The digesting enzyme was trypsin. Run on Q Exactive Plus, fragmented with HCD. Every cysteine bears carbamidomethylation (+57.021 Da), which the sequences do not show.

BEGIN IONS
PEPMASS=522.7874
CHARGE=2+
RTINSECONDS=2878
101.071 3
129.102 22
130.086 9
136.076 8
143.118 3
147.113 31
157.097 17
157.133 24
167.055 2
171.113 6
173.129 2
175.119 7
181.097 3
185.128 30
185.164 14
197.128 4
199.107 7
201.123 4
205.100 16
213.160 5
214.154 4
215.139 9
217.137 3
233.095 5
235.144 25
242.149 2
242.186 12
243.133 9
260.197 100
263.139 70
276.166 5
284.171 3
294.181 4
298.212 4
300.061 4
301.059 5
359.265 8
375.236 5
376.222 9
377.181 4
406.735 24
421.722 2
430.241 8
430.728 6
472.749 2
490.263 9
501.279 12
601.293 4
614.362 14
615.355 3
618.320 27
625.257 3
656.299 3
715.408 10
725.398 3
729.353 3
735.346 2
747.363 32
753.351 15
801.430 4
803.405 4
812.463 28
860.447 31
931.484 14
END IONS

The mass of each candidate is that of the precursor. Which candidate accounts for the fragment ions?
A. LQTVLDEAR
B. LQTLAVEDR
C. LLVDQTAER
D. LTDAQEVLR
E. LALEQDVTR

E

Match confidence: 99%
Ion assignments: 101.071 [immonium Q], 157.133 [a2], 175.119 [y1], 185.128 [b2], 276.166 [y2], 298.212 [b3], 375.236 [y3], 421.722 [y7-H2O²⁺], 430.728 [y7²⁺], 490.263 [y4], 601.293 [y5-NH3], 618.320 [y5], 729.353 [y6-H2O], 747.363 [y6], 860.447 [y7], 931.484 [y8]